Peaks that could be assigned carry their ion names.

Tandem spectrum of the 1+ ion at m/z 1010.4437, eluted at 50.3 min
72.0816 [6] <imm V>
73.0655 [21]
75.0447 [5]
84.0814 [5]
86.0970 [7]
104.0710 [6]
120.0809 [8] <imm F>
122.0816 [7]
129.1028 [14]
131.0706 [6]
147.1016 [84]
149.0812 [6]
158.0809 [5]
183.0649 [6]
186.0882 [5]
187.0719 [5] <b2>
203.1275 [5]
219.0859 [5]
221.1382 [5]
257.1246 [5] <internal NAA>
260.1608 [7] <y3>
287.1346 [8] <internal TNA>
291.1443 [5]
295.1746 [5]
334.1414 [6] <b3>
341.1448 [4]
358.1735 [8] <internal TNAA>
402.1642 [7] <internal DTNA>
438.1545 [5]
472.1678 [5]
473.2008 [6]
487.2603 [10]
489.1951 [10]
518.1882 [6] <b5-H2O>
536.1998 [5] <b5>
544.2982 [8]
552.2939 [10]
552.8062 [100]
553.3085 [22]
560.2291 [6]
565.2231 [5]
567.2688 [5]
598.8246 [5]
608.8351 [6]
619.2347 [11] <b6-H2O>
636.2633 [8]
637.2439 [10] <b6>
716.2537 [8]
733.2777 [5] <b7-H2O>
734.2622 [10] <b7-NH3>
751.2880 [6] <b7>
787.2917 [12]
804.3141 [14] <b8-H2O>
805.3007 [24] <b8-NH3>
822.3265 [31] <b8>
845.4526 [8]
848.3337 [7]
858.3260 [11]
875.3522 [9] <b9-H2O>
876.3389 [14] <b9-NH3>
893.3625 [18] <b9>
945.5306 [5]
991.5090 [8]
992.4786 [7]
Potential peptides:
1. GEFSDTNAAV (very high, 99%)
Elemental formula: C42H63N11O18
Theoretical neutral mass: 1009.4353 Da
Backbone bonds with an ion: 7 of 9
Source protein: Transforming acidic coiled-coil-containing protein 1 (TACC1, O75410)
Protein positions: 245-254
Stretches of unproven order: G1-E2, S4-D5

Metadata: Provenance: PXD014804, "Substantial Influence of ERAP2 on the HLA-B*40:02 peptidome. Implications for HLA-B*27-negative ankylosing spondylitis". Sample origin: Homo sapiens. Sample details: strain: HMy2.C1R transfected with HLA-B*40:02; material: B lymphoblastoid cells; extract: HLA class I-bound peptides (W6/32 immunoaffinity, acid elution). Keep in mind that nobody digested this sample with a protease before measuring it. Spectra were recorded on Q Exactive using HCD fragmentation.